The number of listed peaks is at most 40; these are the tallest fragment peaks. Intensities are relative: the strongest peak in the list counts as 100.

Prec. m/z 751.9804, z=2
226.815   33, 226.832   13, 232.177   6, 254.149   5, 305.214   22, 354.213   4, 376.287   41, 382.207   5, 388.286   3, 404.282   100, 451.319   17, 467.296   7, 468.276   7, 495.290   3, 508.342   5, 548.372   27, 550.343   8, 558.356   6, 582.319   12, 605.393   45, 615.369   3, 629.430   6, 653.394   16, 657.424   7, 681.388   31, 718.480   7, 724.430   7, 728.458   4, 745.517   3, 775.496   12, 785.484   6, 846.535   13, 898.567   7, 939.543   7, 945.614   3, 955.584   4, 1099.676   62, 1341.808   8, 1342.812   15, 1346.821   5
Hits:
  (+304.21)-VPGVAGIGPK(+304.21), 99%
Mods: a TMTpro tag on the N-terminus and a TMTpro tag on K10
Molecular formula: C57[13C]14H121N13[15N]4O17
Monoisotopic mass: 1501.9477 Da
Precursor mass error: -1.0 ppm
Intensity explained: 68%
Measured neutral mass: 1501.946 Da
Residues the ladder does not order: P2-G3
Ion assignments: 404.282 -> b1; 1099.676 -> y9; 605.393 -> y3; 376.287 -> a1; 548.372 -> y2; 305.214 -> intact tag; 451.319 -> y1; 846.535 -> y6; 775.496 -> y5; 550.343 -> y9^2+; 898.567 -> b7; 657.424 -> b4; 718.480 -> y4; 785.484 -> b6; 558.356 -> b3; 629.430 -> a4; 382.207 -> PGVAG internal; 254.149 -> PGV internal; 955.584 -> b8; 728.458 -> b5; 495.290 -> PGVAGI internal

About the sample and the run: The protease here was trypsin. Spectra were acquired on Orbitrap Fusion Lumos.